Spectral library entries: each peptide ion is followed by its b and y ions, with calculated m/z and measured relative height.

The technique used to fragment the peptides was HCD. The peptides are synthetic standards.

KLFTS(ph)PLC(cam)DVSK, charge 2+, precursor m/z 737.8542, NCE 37
818.408,999 = y7
234.145,906 = y2
147.113,592 = y1
608.271,481 = y5
333.213,296 = y3
448.240,259 = y4
242.186,222 = b2
389.255,203 = b3
1142.495,148 = b9
867.438,111 = b7
1233.522,111 = y10
409.707,74 = y7^2+
721.355,74 = y6

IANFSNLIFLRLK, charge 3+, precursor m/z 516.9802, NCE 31
718.425,999 = y12^2+
682.906,889 = y11^2+
676.450,819 = y5
789.535,430 = y6
185.128,310 = b2
625.885,280 = y10^2+
1103.693,260 = y9
552.350,200 = y9^2+
529.382,150 = y4
1016.661,130 = y8
902.619,120 = y7
416.298,110 = y3
647.315,100 = b6
760.399,80 = b7
299.171,60 = b3
147.113,50 = y1
260.197,50 = y2
508.834,40 = y8^2+
338.729,30 = y5^2+
395.271,30 = y6^2+
1250.762,30 = y10
446.240,20 = b4
451.813,20 = y7^2+

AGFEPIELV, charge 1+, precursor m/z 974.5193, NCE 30
570.350,999 = y5
405.177,350 = b4
744.356,340 = b7
615.314,320 = b6
276.134,250 = b3
502.230,210 = b5
857.440,170 = b8
360.213,160 = y3
118.086,110 = y1
231.170,50 = y2

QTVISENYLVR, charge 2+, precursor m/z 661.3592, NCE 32
880.452,999 = y7
993.536,559 = y8
1092.605,360 = y9
793.420,170 = y6
664.378,150 = y5
230.114,140 = b2
175.119,80 = y1
329.182,70 = b3
1193.652,60 = y10
274.187,40 = y2
387.271,40 = y3
550.335,40 = y4

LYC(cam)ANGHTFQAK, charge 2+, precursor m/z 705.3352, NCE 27
567.261,999 = y10^2+
1133.516,699 = y10
648.793,679 = y11^2+
973.485,430 = y9
902.448,420 = y8
277.155,320 = b2
437.185,220 = b3
594.325,210 = y5
788.405,210 = y7
218.150,200 = y2
731.383,160 = y6
147.113,150 = y1
1192.520,120 = b10

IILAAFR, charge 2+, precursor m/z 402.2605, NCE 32
577.346,999 = y5
464.262,290 = y4
227.175,180 = b2
175.119,140 = y1
690.430,140 = y6
393.224,90 = y3
322.187,20 = y2

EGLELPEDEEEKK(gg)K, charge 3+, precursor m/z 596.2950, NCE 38
623.302,999 = y9^2+
389.251,330 = y2
187.071,310 = b2
1019.500,290 = y7
517.346,250 = y3
1148.543,190 = y8
300.155,160 = b3
147.113,150 = y1
646.388,140 = y4
775.431,140 = y5
904.473,140 = y6
574.775,130 = y8^2+
679.844,110 = y10^2+
1245.596,100 = y9
510.254,80 = y7^2+
429.198,40 = b4